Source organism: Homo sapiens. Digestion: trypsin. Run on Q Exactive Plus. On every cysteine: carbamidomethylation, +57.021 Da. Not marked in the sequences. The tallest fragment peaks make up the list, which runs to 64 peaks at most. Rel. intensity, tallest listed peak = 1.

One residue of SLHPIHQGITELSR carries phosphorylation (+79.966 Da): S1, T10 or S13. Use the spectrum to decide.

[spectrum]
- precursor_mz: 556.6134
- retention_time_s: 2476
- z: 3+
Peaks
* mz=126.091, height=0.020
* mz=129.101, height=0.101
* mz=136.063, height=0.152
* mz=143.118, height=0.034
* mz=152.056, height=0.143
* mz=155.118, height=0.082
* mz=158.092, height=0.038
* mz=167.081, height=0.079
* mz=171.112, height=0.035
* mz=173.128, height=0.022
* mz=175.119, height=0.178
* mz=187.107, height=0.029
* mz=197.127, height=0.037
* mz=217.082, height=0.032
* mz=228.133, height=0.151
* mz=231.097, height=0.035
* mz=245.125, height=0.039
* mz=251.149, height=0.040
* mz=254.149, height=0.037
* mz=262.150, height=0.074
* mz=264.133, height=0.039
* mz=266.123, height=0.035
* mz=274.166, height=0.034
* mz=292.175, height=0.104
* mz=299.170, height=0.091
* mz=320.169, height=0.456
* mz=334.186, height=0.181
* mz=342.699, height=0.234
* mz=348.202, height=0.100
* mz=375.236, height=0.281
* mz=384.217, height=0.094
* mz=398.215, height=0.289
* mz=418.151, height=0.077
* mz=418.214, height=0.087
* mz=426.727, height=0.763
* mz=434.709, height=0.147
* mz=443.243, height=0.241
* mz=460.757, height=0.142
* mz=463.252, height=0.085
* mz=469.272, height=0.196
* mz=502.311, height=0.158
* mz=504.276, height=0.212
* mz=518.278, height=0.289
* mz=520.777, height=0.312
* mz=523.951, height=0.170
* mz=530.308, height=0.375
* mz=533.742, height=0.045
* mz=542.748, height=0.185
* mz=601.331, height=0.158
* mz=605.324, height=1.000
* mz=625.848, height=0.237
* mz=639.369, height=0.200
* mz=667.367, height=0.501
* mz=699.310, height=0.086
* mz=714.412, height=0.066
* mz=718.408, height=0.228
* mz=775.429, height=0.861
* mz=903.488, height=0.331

The position is S1, as in S[Phospho]LHPIHQGITELSR. The site that agrees with y5 at 605.324, y7 at 775.429 and y8 at 903.488 is S1 and not T10. Modification at S1 explains y5 at 605.324, y7 at 775.429 and y8 at 903.488; modification at S13 does not.

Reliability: secure, 99%
Matched peaks:
ion	m/z
internal GI-CO	143.118
y1-NH3	158.092
internal GI	171.112
y1	175.119
internal TE	231.097
y2-NH3	245.125
internal LH	251.149
y2	262.150
internal HQ	266.123
internal QGI	299.170
b3-H3PO4	320.169
b6-H3PO4 2+	334.186
internal LHP	348.202
y3	375.236
b7-H3PO4 2+	398.215
b3	418.151
b8-H3PO4 2+	426.727
y8-H2O 2+	443.243
y12 3+	463.252
y4	504.276
y9 2+	520.777
parent-H3PO4 3+	523.951
b5-H3PO4	530.308
y5	605.324
y11 2+	625.848
b6-H3PO4	667.367
y6	718.408
y7	775.429
y8	903.488